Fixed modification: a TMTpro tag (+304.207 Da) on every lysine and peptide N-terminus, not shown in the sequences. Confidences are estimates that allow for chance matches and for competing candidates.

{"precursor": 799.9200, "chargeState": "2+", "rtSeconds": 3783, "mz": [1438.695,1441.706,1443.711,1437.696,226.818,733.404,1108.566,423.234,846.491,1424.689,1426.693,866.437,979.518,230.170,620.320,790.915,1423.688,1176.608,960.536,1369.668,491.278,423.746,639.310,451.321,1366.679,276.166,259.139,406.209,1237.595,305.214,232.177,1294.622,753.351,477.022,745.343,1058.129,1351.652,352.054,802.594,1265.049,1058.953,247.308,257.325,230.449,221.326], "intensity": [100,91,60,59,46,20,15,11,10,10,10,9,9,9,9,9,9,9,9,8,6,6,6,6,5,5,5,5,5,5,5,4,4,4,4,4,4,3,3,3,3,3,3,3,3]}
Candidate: GEEILNSEFTR
Confidence in the match: very high
Elemental formula: C63[13C]7H112N16[15N]2O24
Mass error: -1.1 ppm
Explained intensity: 25%
Backbone bonds with an ion: 8 of 10
Taxon: Bdellovibrio bacteriovorus
Interpreted peaks:
y2-NH3+: 259.14
y2+: 276.17
whole tag: 305.21
y3-NH3+: 406.21
y3+: 423.23
b2+: 491.28
b3+: 620.32
y5+: 639.31
b4+: 733.40
y6+: 753.35
p-H2O++: 790.92
b5+: 846.49
y7+: 866.44
b6+: 960.54
y8+: 979.52
y9+: 1108.57
b8+: 1176.61
y10+: 1237.60

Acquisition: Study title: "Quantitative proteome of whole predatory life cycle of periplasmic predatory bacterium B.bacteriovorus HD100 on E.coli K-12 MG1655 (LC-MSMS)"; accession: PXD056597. Material from Bdellovibrio bacteriovorus HD100 was analysed. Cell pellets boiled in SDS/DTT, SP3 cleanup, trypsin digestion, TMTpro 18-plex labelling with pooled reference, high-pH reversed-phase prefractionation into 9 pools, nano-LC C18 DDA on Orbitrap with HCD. Conditions of this sample: strain: HD100 and K-12 MG1655; material: cell pellet; genotype: wild type; medium: Ca/HEPES buffer. The sample was digested using trypsin. Mass spectrometer: Orbitrap Fusion Lumos.